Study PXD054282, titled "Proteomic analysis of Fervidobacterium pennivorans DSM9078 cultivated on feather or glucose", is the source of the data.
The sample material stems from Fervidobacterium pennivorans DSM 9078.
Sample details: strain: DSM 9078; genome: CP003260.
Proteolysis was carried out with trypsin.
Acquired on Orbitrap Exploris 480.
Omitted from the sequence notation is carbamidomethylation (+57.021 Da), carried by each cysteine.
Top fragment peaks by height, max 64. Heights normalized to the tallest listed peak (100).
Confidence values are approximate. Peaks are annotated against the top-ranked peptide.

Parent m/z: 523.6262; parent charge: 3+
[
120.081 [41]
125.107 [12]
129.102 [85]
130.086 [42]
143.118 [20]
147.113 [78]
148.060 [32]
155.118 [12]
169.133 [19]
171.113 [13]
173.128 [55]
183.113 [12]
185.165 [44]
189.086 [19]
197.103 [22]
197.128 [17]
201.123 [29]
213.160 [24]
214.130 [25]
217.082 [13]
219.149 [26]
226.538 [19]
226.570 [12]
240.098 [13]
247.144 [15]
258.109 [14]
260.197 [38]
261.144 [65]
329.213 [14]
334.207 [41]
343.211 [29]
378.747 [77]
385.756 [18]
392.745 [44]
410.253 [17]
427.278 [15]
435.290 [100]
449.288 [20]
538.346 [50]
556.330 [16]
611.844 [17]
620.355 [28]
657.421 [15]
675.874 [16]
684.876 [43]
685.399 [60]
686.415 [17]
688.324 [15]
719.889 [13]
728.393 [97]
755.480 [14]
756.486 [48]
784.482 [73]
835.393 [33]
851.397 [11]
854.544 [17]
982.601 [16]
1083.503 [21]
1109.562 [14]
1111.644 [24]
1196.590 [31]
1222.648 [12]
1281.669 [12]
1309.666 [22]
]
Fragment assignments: 147.11 is y1, 260.20 is y2, 755.48 is y6, 854.54 is y7, 982.60 is y8, 1111.64 is y9, 556.33 is y9^2+, 620.36 is y10^2+, 684.88 is y11^2+, 728.39 is y12^2+, 201.12 is b2, 1196.59 is b10, 1309.67 is b11, 129.10 is y1-H2O, 130.09 is y1-NH3, 611.84 is y10-NH3^2+, 675.87 is y11-H2O^2+, 183.11 is b2-H2O, 173.13 is a2
Best match: LSEQEQVRPEIIK
Chance of being right: 0.99
PTMs: none | Chemical formula: C68H117N19O23 | Monoisotopic mass: 1567.8570 Da | Precursor mass error: -0.1 ppm | Order not fixed by the main ion series: R8-E10